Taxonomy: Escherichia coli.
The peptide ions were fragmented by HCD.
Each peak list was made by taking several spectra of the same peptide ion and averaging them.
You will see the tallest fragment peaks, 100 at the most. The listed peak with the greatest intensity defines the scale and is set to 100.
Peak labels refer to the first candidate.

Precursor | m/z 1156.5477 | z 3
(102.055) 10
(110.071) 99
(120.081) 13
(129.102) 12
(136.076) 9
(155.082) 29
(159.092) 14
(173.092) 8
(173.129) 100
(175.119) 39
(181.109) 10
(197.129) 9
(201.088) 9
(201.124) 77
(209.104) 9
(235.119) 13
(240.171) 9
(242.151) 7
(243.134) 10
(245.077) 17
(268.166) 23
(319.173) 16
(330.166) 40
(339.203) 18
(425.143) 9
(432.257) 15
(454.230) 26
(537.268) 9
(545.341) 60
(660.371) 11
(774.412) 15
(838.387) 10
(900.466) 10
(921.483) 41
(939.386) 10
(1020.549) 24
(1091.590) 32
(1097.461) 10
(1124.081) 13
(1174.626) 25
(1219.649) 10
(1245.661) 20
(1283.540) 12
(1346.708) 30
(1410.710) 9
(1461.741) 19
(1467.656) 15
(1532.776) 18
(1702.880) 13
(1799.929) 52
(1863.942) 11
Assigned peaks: immonium E at 102.055; immonium H at 110.071; immonium F at 120.081; int. PG at 155.082; immonium W at 159.092; int. TA at 173.092; a2 at 173.129; y1 at 175.119; int. AH-CO at 181.109; int. EA at 201.088; b2 at 201.124; int. AH at 209.104; int. HP at 235.119; int. GLA at 242.151; int. LE at 243.134; int. PGL at 268.166; y3 at 319.173; b3 at 330.166; int. PGLA at 339.203; int. N[Deamidated]GHD at 425.143; y4 at 432.257; int. PGLAD at 454.230; y5 at 545.341; y6 at 660.371; y7 at 774.412; y8 at 921.483; b9 at 939.386; y9 at 1020.549; y10 at 1091.590; b11 at 1097.461; y11-CH4SO at 1174.626; y12-CH4SO at 1245.661; b12 at 1283.540; y13-CH4SO at 1346.708; y13 at 1410.710; y14-CH4SO at 1461.741; b14 at 1467.656; y15-CH4SO at 1532.776; y17-CH4SO at 1702.880; y18-CH4SO at 1799.929; y18 at 1863.942
Peptide call: SLEANN[Deamidated]GHDGTWIAHPGLADTAM[Oxidation]AVFNDILGSR
Confidence: 85%
Alternative assignments: SLEAN[Deamidated]NGHDGTWIAHPGLADTAM[Oxidation]AVFNDILGSR [15%]
Formula: C149H227N43O51S
Calculated mass: 3466.6212 Da